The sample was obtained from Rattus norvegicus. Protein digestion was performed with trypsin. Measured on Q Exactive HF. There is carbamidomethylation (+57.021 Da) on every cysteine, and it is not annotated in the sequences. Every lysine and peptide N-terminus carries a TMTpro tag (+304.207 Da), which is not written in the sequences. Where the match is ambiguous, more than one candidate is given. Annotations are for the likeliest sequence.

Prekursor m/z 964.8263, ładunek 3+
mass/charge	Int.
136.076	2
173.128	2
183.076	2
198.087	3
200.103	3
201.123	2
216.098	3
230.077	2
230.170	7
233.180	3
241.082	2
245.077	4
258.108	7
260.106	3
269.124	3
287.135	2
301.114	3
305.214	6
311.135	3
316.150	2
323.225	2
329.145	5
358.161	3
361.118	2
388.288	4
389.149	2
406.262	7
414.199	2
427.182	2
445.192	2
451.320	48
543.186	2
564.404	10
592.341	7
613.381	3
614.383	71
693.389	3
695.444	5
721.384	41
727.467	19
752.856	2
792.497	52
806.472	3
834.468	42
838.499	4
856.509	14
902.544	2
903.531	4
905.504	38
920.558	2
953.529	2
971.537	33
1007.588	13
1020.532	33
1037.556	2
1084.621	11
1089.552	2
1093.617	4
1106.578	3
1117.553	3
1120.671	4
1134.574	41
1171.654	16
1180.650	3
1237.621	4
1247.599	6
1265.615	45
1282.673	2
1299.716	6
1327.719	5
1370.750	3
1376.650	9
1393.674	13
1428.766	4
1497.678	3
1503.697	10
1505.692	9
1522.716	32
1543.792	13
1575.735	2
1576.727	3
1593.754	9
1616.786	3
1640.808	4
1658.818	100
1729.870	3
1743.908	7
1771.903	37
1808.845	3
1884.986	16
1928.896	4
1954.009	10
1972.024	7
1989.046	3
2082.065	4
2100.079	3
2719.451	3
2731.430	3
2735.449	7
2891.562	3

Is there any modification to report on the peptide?
The answer is yes: deamidation on N6.

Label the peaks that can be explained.
614.383  y2
451.320  y1
1265.615  b8
834.468  b4
721.384  b3
1134.574  b7
905.504  b5
971.537  y5
1020.532  b6
1522.716  b10
727.467  y3
1171.654  y7
856.509  y4
1393.674  b9
1084.621  y6
1376.650  b9-NH3
1505.692  b10-NH3
1593.754  b11
592.341  b2
406.262  b1
258.108  int QE
305.214  intact tag
1247.599  b8-H2O
1299.716  y8
329.145  int QEA
245.077  int DE
838.499  y4-H2O
1237.621  a8
1370.750  y9
1808.845  b13
301.114  int AN(deam)N
260.106  int MQ
1117.553  b7-NH3
269.124  int AQS-H2O
198.087  int QS-H2O
806.472  a4
1576.727  b11-NH3
216.098  int QS
200.103  int AQ
358.161  int IDE
311.135  int QEA-H2O
693.389  a3
1106.578  a7
173.128  int SI-CO
445.192  int SIDE
389.149  int MQE
230.077  int N(deam)N
953.529  y5-H2O
316.150  int SID
201.123  int SI
136.076  imm Y
414.199  int LAN(deam)N
287.135  int AQS
1575.735  b11-H2O
361.118  int N(deam)NM

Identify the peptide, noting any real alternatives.
TWELAN(deam)NMQEAQSIDEIYK
Certainty: almost certain, 98%
Lower-ranked matches: none

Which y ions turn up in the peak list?
y1, y2, y3, y4, y5, y6, y7, y8 and y9.

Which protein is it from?
COP9 signalosome complex subunit 5 (Cops5, F7EUU4), residues 67 to 85.